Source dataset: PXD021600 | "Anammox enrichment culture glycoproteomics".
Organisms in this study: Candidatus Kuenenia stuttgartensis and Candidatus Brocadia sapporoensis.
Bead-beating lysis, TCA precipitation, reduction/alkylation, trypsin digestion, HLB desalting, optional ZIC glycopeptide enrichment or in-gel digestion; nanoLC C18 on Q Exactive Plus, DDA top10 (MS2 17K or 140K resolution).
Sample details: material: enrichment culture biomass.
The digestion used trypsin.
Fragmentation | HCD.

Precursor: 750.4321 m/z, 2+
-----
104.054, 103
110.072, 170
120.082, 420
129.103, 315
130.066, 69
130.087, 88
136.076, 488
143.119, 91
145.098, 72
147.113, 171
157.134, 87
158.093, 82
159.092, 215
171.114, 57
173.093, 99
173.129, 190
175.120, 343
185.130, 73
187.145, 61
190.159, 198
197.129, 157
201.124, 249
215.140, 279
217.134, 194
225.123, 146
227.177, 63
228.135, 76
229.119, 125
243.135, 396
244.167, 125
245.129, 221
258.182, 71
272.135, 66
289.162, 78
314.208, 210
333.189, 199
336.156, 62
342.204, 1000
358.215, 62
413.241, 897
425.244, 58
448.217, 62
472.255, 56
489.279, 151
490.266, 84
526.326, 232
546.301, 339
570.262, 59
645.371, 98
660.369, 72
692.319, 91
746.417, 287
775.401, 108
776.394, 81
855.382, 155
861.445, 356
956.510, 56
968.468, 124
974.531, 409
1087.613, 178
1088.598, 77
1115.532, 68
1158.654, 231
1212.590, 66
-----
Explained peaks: y1+ +R 175.120, y2+ +N 289.162, y4+ +SI 489.279, y5+ +G 546.301, y6+ +V 645.371, y7+ +T 746.417, y8+ +D 861.445, y9+ +L 974.531, y10+ +I 1087.613, y11+ +A 1158.654, b2+ +(+27.99)-TL 243.135, b3+ +V 342.204, b4+ +A 413.241, b5+ +I 526.326, y1-NH3+ 158.093, y2-NH3+ 272.135, y4-NH3+ 472.255, b2-H2O+ 225.123, a2+ 215.140, a3+ 314.208, int. VA-CO 143.119, int. AI-CO 157.134, int. VA 171.114, int. TV-CO 173.129, int. AI 185.130, int. TV 201.124, int. IL 227.177, int. IN 228.135, int. LD 229.119
Potential peptides:
  (+27.99)-TLVAILDTVGSINR	fairly confident, 85%
Calculated monoisotopic mass: 1498.8355 Da
Precursor error: +9.4 ppm
Share of listed intensity explained: 59%
Bonds covered: 11 of 13
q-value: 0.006